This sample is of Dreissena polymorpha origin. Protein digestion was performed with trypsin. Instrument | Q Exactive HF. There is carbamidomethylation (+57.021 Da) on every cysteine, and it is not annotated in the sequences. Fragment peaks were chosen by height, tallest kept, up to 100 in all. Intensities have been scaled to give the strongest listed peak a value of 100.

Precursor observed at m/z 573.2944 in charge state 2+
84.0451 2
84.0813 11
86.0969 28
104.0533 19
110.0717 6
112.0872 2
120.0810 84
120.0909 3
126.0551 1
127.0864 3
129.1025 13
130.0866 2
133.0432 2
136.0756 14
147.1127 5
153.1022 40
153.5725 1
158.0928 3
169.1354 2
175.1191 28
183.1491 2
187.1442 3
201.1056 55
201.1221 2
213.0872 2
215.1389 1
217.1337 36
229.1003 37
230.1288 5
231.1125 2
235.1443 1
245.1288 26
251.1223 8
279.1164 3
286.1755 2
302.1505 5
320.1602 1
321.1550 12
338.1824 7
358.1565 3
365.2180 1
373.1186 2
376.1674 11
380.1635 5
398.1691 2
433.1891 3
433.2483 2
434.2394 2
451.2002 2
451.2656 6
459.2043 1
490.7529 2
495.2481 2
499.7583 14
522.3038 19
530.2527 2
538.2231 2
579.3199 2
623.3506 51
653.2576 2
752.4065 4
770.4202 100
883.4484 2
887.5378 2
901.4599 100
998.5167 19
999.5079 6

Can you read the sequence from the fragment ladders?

With m/z 573.2944 and charge 2+, the precursor has a neutral mass of 1144.574 Da.

The y series goes from the C-terminus, and its starting value is water plus a proton (19.018):
y1 175.1191: +156.1013 = R
y2 338.1824: +163.0633 = Y
y3 451.2656: +113.0832 = L/I
y4 522.3038: +71.0382 = A
y5 623.3506: +101.0468 = T
y6 770.4202: +147.0696 = F
y7 901.4599: +131.0397 = M
y8 998.5167: +97.0568 = P
From: last y ion; to: whole peptide (MH+); difference: 147.06 = F

b ladder, read from the N-terminal end, beginning with a proton (1.007):
b2 245.1288: +244.1215 = a gap (could be F + P, or L/I + M, in either order)
b3 376.1674: +131.0386 = M

The peptide matched here is FPMFTAIYR; its mass is calculated as 1144.574 Da. The ladders do not distinguish L from I.

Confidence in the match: 0.99
Peaks accounted for: [(770.4202, "y(6)+"), (901.4599, "y(7)+"), (120.0810, "imm(F)"), (201.1056, "internal PM-CO"), (623.3506, "y(5)+"), (229.1003, "internal PM"), (217.1337, "a(2)+"), (86.0969, "imm(L/I)"), (175.1191, "y(1)+"), (245.1288, "b(2)+"), (104.0533, "imm(M)"), (998.5167, "y(8)+"), (522.3038, "y(4)+"), (499.7583, "y(8)++"), (136.0756, "imm(Y)"), (321.1550, "y(2)-NH3+"), (376.1674, "b(3)+"), (251.1223, "internal MF-CO"), (338.1824, "y(2)+"), (451.2656, "y(3)+"), (380.1635, "internal MFT"), (302.1505, "internal FTA-H2O"), (752.4065, "y(6)-H2O+"), (158.0928, "y(1)-NH3+"), (358.1565, "b(3)-H2O+"), (279.1164, "internal MF"), (883.4484, "y(7)-H2O+"), (451.2002, "internal MFTA"), (434.2394, "y(3)-NH3+"), (433.2483, "internal FTAI"), (490.7529, "y(8)-H2O++"), (286.1755, "internal TAI"), (112.0872, "imm(R-NH3)"), (320.1602, "internal FTA")]